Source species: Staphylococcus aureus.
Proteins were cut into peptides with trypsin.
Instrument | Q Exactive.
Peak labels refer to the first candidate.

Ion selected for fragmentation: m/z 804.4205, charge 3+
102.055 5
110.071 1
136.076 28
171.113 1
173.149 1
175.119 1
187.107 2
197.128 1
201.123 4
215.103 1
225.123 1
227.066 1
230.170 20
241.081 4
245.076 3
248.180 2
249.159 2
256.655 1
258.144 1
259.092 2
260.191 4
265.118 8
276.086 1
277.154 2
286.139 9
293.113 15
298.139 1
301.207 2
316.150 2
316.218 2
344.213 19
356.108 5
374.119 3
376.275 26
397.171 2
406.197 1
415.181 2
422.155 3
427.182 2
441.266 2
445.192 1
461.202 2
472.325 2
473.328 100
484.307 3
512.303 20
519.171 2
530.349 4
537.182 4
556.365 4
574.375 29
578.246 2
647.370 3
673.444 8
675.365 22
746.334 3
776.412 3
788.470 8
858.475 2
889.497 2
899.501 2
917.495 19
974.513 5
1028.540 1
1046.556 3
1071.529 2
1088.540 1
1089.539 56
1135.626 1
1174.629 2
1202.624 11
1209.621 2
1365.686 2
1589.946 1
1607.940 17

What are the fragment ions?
[(376.28, "y1"), (473.33, "y2"), (574.38, "y3"), (673.44, "y4"), (788.47, "y5"), (1046.56, "y7"), (1209.62, "y8"), (344.21, "b1"), (441.27, "b2"), (512.30, "b3"), (675.37, "b4"), (917.50, "b6"), (974.51, "b7"), (1089.54, "b8"), (1202.62, "b9"), (1365.69, "b10"), (556.37, "y3-18"), (899.50, "y6-18"), (1028.54, "y7-18"), (1071.53, "b8-18"), (316.22, "a1"), (484.31, "a3"), (647.37, "a4"), (889.50, "a6"), (1174.63, "a9"), (171.11, "IG internal"), (187.11, "DV-28 internal"), (201.12, "VT internal"), (215.10, "DV internal"), (227.07, "ED-18 internal"), (241.08, "EE-18 internal"), (245.08, "ED internal"), (249.16, "IY-28 internal"), (259.09, "EE internal"), (265.12, "YE-28 internal"), (277.15, "IY internal"), (286.14, "IGD internal"), (293.11, "YE internal"), (298.14, "DVT-18 internal"), (316.15, "DVT internal"), (356.11, "EED-18 internal"), (374.12, "EED internal"), (406.20, "YEI internal"), (415.18, "EIGD internal"), (422.16, "YEE internal"), (445.19, "EDVT internal"), (461.20, "PAYE internal"), (537.18, "YEED internal"), (102.06, "imm. E"), (136.08, "imm. Y"), (230.17, "intact tag")]

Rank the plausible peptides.
1. (tmt)-NPAYEIGDIYEEDVTPK(tmt) (99%)

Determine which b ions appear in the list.
b1, b2, b3, b4, b6, b7, b8, b9 and b10.

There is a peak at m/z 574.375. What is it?
Ion y3 is the peak at m/z 574.375: the last 3 residues (TPK), charge 1+.

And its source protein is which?
Transcription termination/antitermination protein NusA (nusA, A0A6G4QKM0), residues 85 to 101; it is shared, with other genes numbering 1.